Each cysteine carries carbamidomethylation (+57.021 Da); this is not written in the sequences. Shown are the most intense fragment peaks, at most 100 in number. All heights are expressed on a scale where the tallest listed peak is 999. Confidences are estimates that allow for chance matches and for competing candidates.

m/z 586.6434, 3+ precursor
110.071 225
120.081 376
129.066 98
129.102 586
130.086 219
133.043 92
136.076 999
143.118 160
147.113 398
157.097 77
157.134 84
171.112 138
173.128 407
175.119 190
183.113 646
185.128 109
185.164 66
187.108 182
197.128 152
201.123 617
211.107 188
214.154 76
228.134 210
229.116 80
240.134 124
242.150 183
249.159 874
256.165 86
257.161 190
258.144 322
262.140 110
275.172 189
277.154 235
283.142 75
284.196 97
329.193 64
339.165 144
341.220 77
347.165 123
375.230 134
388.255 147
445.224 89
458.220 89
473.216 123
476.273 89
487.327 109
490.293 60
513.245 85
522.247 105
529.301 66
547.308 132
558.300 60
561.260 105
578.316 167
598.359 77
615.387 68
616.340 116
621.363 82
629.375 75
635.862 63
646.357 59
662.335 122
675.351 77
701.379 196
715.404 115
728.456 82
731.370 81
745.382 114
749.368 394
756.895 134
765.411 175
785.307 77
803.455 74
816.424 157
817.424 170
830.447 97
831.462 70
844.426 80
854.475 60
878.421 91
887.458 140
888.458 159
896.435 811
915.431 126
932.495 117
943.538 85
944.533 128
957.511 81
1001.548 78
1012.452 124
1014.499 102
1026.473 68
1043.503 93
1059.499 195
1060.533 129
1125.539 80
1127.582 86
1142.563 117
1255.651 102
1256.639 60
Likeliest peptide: EVQCLRDELQVIQK (prob. 99%)
Modifications: only the fixed ones; Elemental formula: C74H128N22O25S; Precursor error: -3.3 ppm; Backbone bonds with an ion: 9 of 13; Species: Mus musculus; Precursor neutral mass: 1756.908 Da
Peak assignments: 147.113 -> y1 | 275.172 -> y2 | 388.255 -> y3 | 487.327 -> y4 | 615.387 -> y5 | 728.456 -> y6 | 621.363 -> y10++ | 701.379 -> y11++ | 765.411 -> y12++ | 229.116 -> b2 | 129.102 -> y1-H2O | 130.086 -> y1-NH3 | 257.161 -> y2-H2O | 258.144 -> y2-NH3 | 598.359 -> y5-NH3 | 756.895 -> y12-NH3++ | 211.107 -> b2-H2O | 339.165 -> b3-H2O | 1012.452 -> b8-H2O | 1125.539 -> b9-H2O | 201.123 -> a2 | 341.220 -> int(LQV) | 133.043 -> imm. C(cam)
Probable co-eluting peptide: LYFSDATLDK, charge 2, m/z 586.79; its peaks: 262.140 -> y2 | 277.154 -> b2 | 476.273 -> y4 | 547.308 -> y5 | 662.335 -> y6 | 749.368 -> y7 | 896.435 -> y8 | 1026.473 -> b9 | 1059.499 -> y9

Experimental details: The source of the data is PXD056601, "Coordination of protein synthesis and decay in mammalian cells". Taxon: Mus musculus. Digestion: trypsin. The measurements used Orbitrap Exploris 480 as the mass spectrometer and HCD for fragmentation.